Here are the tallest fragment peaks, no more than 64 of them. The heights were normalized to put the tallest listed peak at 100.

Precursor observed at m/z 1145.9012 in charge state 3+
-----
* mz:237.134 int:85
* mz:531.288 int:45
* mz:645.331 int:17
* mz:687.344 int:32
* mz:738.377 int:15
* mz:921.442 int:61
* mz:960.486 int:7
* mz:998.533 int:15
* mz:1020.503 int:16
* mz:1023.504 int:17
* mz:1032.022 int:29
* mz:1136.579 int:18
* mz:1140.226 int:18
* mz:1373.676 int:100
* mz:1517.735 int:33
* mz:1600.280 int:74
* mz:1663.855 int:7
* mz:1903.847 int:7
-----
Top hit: HVSSEVVFLHQGLVEEQGSPQQVFENPTSAR
Assignment confidence: 0.90
Modifications: none | Monoisotopic mass: 3434.6855 Da | Mass error: -1.1 ppm | Share of listed intensity explained: 94% | Bond coverage: 9 of 30 | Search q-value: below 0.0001 | Measured neutral mass: 3434.682 Da | Order not shown by the fragments: H1-V2, S3-V7, F8-L9, H10-Q17, G18-S19, P20-Q22, F24-E25, P27-R31
Fragment annotation:
| m/z | ion |
|---|---|
| 237.134 | b2 |
| 531.288 | y5 |
| 645.331 | y6 |
| 687.344 | y12 2+ |
| 738.377 | b7 |
| 921.442 | y8 |
| 998.533 | b9 |
| 1020.503 | y9 |
| 1023.504 | b19-NH3 2+ |
| 1032.022 | b19 2+ |
| 1140.226 | precursor-NH3 3+ |
| 1373.676 | y12 |
| 1517.735 | y14 |
| 1600.280 | y29 2+ |

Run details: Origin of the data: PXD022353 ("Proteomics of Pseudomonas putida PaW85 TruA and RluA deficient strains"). Material from Pseudomonas putida KT2440 was analysed. Conditions of this sample: strain: PaW85 (KT2440 isogenic); material: whole cells; genotype: rluA deletion; medium: M9 glucose + casamino acids; time: mid-log phase. For digestion, trypsin was used. Analysis was carried out on LTQ Orbitrap XL.